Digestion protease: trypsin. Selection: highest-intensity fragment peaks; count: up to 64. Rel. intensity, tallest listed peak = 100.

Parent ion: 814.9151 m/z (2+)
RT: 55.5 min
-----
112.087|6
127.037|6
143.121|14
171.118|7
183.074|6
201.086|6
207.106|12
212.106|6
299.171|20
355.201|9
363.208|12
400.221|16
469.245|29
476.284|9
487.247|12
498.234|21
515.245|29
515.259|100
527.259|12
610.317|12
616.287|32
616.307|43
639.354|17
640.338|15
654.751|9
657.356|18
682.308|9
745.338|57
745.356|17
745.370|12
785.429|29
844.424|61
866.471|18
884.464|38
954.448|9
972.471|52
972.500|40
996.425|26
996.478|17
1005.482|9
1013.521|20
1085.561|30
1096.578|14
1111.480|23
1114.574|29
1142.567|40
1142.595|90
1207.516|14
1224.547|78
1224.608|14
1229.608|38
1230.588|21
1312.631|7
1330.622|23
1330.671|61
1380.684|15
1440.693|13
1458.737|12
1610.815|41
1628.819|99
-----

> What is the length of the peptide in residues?
A total of 15 residues.

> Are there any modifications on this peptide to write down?
No reportable modification.

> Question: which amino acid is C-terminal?
R = arginine.

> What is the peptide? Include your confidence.
GLQTSGLQVETPNER [99%]

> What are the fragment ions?
112.087 immonium R-NH3
143.121 a2
212.106 internal-PN
299.171 b3
400.221 b4
469.245 b5-H2O
487.247 b5
498.234 y4-NH3
515.259 y4
616.307 y5
639.354 b7-H2O
640.338 b7-NH3
657.356 b7
745.356 y6
785.429 b8
844.424 y7
866.471 b9-H2O
954.448 y8-H2O
972.471 y8
1013.521 b10
1085.561 y9
1096.578 b11-H2O
1114.574 b11
1142.567 y10
1229.608 y11
1312.631 y12-H2O
1330.671 y12
1440.693 y13-H2O
1458.737 y13
1628.819 precursor

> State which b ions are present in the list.
b3, b4, b5, b7, b8, b10 and b11.

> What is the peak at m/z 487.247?
For m/z 487.247, the assignment is b5: the first 5 residues (GLQTS), charge 1+.